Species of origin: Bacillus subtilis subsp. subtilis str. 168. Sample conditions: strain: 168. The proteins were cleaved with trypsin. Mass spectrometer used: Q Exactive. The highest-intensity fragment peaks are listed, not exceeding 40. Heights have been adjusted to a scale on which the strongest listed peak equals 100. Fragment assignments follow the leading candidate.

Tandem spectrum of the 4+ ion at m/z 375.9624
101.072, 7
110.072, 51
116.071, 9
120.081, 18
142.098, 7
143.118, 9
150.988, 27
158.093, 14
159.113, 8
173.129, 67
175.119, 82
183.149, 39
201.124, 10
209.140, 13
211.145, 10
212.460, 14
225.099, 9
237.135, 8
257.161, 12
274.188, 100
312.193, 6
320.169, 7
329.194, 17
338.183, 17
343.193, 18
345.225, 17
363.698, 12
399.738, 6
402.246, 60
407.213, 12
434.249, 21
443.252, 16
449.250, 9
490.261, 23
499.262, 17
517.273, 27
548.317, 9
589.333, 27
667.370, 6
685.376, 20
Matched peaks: y1 = 175.12, y2 = 274.19, y3 = 345.23, y4 = 402.25, y5 = 517.27, b2 = 211.15, b3 = 312.19, b4 = 449.25, b5 = 548.32, b6 = 685.38, b6++ = 343.19, b7++ = 399.74, b8++ = 443.25, y1-NH3 = 158.09, y2-NH3 = 257.16, y5-H2O = 499.26, b6-H2O = 667.37, b8-H2O++ = 434.25, a2 = 183.15, int. IS-CO = 173.13, int. IS = 201.12, int. HV-CO = 209.14, int. HV = 237.14, int. THV-H2O = 320.17, int. THV = 338.18, imm H = 110.07
First choice: PLTHVHISVDGAVR
Assignment confidence: 99%
Modifications: none
Chemical formula: C66H109N21O19
Bond coverage: 12 of 13
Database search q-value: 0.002
Organism: Bacillus subtilis
Precursor neutral mass: 1499.820 Da